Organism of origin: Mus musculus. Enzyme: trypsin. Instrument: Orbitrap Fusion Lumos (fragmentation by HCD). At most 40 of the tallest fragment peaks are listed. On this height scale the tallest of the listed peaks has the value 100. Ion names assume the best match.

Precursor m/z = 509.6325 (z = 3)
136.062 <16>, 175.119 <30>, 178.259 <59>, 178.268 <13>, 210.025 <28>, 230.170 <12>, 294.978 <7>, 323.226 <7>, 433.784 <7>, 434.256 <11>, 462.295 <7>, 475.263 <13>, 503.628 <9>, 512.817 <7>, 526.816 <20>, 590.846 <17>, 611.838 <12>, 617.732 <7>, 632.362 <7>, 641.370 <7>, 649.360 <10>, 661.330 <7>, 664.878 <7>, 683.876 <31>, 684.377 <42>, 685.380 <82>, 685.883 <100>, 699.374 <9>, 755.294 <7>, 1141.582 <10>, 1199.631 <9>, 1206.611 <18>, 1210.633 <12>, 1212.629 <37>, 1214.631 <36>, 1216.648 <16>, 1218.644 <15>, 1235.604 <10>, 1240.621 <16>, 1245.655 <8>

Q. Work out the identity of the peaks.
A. y1 175.12, y4 475.26, y6 661.33, b1 434.26, b2^2 433.78, b3^2 462.30, b4^2 526.82, b5^2 590.85, b6^2 641.37, b6-18^2 632.36, p-18^3 503.63

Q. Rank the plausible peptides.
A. (tmtpro)-EK(tmtpro)GEQTAR
Confidence in the match: 0.99
Lower-ranked matches: -

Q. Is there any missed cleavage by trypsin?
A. The count is 1, after K2.

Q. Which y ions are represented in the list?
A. y1, y4 and y6.

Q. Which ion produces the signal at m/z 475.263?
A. The peak at m/z 475.263 is the ion y4, which here means the last 4 residues (QTAR), charge 1+.

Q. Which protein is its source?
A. Kelch-like protein 40 (Klhl40, Q9D783), residues 274 to 281.